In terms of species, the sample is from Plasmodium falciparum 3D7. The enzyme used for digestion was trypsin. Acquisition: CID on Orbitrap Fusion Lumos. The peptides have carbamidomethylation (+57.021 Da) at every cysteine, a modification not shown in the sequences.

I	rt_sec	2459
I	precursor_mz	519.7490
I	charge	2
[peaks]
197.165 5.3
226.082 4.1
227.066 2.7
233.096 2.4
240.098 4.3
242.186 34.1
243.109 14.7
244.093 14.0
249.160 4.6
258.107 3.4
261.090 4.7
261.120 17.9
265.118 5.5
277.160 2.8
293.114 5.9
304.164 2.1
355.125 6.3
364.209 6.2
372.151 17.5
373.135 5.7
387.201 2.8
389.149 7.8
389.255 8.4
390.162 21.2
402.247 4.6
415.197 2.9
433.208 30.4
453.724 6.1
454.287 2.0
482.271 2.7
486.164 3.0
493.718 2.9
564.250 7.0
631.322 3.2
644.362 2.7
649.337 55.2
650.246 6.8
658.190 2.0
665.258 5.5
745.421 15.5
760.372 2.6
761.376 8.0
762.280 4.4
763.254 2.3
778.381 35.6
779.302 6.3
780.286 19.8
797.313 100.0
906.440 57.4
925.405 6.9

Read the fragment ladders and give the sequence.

Precursor record: m/z 519.7490 | charge 2+ | neutral mass 1037.483 Da.

Beginning at water plus a proton (19.018), read the y ions from the C-terminus:
y2 261.120: +242.102 = maybe N + Q; order not shown
y3 390.162: +129.042 = E
y5 650.246: +260.084 = maybe E + M; order not shown
y6 797.313: +147.067 = F
y7 925.405: +128.092 = K
Between the last y ion and the whole peptide (MH+): 113.09 = L/I

Reading the b ions from the N-terminus, with a proton (1.007) as the start:
b2 242.186: +241.179 = maybe K + L/I; order not shown
b3 389.255: +147.069 = F
b5 649.337: +260.082 = maybe E + M; order not shown
b6 778.381: +129.044 = E
b7 906.440: +128.059 = Q
What is left from the last b ion to MH+ less water: 114.04 = N

The steps fix LKF(260.082 Da)EQN, where a mass stands for residues that they leave open. Each L may be isoleucine.

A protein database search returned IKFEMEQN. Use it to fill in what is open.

The gap of 260.082 is EM, calculated 260.083.
Its calculated mass is 1037.485 Da, and the precursor gives 1037.483.

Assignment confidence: 99%
Fragment matches:
261.120 → y2
390.162 → y3
650.246 → y5
797.313 → y6
925.405 → y7
242.186 → b2
389.255 → b3
649.337 → b5
778.381 → b6
906.440 → b7
453.724 → b7²⁺
243.109 → y2-H2O
244.093 → y2-NH3
372.151 → y3-H2O
373.135 → y3-NH3
779.302 → y6-H2O
780.286 → y6-NH3
631.322 → b5-H2O
760.372 → b6-H2O
233.096 → EM-CO internal
240.098 → EQ-H2O internal
258.107 → EQ internal
261.090 → EM internal
389.149 → MEQ internal